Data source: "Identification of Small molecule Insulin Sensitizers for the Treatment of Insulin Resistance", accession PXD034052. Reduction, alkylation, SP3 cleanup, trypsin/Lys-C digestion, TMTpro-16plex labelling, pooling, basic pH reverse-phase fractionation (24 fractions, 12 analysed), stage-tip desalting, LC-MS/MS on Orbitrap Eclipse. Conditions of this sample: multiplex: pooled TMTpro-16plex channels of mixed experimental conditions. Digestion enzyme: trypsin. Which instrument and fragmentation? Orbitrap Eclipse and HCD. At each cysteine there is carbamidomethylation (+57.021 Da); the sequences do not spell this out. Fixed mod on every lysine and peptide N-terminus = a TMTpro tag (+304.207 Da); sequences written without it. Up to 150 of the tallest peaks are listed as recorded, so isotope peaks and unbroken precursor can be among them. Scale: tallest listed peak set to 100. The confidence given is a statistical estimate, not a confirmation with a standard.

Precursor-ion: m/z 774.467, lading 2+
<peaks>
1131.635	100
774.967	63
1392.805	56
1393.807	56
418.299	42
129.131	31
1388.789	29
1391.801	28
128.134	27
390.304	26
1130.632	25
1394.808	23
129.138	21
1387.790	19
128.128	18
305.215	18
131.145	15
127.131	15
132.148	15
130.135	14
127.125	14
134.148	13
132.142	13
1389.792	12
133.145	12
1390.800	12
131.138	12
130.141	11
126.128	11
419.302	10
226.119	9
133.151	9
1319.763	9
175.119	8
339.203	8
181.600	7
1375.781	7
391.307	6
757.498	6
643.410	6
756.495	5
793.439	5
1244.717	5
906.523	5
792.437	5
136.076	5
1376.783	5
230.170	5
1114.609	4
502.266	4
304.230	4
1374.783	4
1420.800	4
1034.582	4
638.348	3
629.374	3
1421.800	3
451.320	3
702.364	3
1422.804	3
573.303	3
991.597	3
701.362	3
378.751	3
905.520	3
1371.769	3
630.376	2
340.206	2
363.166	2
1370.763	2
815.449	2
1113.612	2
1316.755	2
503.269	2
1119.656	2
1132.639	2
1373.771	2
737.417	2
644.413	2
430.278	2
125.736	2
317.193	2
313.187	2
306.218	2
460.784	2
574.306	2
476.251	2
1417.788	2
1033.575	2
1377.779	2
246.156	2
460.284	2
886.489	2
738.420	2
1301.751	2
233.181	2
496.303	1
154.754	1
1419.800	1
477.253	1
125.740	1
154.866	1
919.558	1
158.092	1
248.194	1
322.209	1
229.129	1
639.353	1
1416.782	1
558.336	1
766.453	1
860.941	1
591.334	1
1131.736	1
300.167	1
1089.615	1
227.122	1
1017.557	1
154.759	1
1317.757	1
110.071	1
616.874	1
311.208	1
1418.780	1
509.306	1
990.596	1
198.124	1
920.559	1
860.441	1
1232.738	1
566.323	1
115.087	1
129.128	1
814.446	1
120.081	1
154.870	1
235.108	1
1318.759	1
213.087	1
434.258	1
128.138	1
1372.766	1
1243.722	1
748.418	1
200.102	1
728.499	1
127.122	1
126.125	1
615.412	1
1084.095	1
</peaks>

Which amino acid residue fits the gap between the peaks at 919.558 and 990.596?
The two peaks differ by 71.038; this matches alanine (A), residue mass 71.037.

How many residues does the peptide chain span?
Residue count: 11.

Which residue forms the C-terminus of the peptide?
Arginine (R).

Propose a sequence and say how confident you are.
LPQIYAQLAAR
Match probability: 99%

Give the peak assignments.
126.13 (reporter) | 126.13 (reporter) | 127.12 (reporter) | 127.13 (reporter) | 127.13 (reporter) | 128.13 (reporter) | 128.13 (reporter) | 128.14 (reporter) | 129.13 (reporter) | 129.13 (reporter) | 129.14 (reporter) | 130.14 (reporter) | 130.14 (reporter) | 131.14 (reporter) | 131.15 (reporter) | 132.14 (reporter) | 132.15 (reporter) | 133.15 (reporter) | 133.15 (reporter) | 134.15 (reporter) | 136.08 (imm Y) | 158.09 (y1-NH3) | 175.12 (y1) | 229.13 (y2-NH3) | 246.16 (y2) | 300.17 (y3-NH3) | 305.22 (whole tag) | 306.22 (whole tag iso1) | 313.19 (internal AQL) | 317.19 (y3) | 339.20 (internal PQI) | 340.21 (internal PQI iso1) | 363.17 (internal YAQ) | 390.30 (a1) | 391.31 (a1 iso1) | 418.30 (b1) | 419.30 (b1 iso1) | 430.28 (y4) | 476.25 (internal QIYA) | 502.27 (internal PQIY) | 503.27 (internal PQIY iso1) | 558.34 (y5) | 573.30 (internal PQIYA) | 574.31 (internal PQIYA iso1) | 615.41 (a3) | 629.37 (y6) | 630.38 (y6 iso1) | 643.41 (b3) | 644.41 (b3 iso1) | 701.36 (internal PQIYAQ) | 728.50 (a4) | 756.50 (b4) | 792.44 (y7) | 905.52 (y8) | 919.56 (b5) | 920.56 (b5 iso1) | 990.60 (b6) | 1033.58 (y9) | 1113.61 (y10-NH3) | 1130.63 (y10)

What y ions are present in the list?
y1, y2, y3, y4, y5, y6, y7, y8, y9 and y10.

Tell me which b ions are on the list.
b1, b3, b4, b5 and b6.

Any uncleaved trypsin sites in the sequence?
Count: 0.